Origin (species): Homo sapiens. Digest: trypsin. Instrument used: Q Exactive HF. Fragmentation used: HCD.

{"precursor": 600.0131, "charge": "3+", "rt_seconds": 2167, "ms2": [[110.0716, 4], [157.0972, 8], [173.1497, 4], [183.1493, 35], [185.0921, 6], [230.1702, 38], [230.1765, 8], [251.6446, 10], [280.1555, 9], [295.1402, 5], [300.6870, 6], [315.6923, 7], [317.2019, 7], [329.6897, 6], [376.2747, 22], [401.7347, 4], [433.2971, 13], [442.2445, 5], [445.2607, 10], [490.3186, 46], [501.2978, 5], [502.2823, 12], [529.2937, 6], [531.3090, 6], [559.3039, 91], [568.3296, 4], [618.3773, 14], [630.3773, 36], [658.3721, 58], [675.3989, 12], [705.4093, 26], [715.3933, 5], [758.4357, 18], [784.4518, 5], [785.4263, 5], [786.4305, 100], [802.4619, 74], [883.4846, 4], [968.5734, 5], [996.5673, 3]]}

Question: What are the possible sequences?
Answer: [TMT6plex]-SQGGVQPIPSQGGK[TMT6plex] (prob. 0.99)

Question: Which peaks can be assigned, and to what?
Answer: [(376.2747, "y1+"), (433.2971, "y2+"), (490.3186, "y3+"), (618.3773, "y4+"), (705.4093, "y5+"), (802.4619, "y6+"), (401.7347, "y6++"), (317.2019, "b1+"), (445.2607, "b2+"), (502.2823, "b3+"), (559.3039, "b4+"), (658.3721, "b5+"), (786.4305, "b6+"), (883.4846, "b7+"), (996.5673, "b8+"), (784.4518, "y6-H2O+"), (531.3090, "a4+"), (630.3773, "a5+"), (758.4357, "a6+"), (968.5734, "a8+"), (157.0972, "int(GV)"), (185.0921, "int(PS)"), (230.1702, "cleaved tag")]

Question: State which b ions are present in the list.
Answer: b1, b2, b3, b4, b5, b6, b7 and b8.